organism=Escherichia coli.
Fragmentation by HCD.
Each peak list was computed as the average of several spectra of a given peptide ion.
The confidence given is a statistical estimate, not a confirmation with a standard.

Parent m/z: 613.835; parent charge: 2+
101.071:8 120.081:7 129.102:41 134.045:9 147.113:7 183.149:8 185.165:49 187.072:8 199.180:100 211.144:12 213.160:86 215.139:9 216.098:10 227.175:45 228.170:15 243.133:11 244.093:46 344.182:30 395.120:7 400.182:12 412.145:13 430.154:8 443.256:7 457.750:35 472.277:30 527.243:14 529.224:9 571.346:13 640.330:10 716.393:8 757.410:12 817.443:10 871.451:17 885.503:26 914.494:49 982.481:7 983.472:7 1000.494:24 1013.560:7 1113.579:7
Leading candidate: ILENGEVKPLD (confidence 0.99)
Calculated mass: 1225.6554 Da | Explained intensity: 39% | Bond coverage: 8 of 10 | Species: Escherichia coli | Stretches of unproven order: G5-E6, P9-L10
Marked peaks:
ion	m/z
y1	134.05
a2	199.18
b2	227.18
y3	344.18
internal-NGEV	400.18
internal-ENGE	430.15
y4	472.28
y5	571.35
y7	757.41
y8	871.45
y9-18	982.48
y9-17	983.47
y9	1000.49
y10	1113.58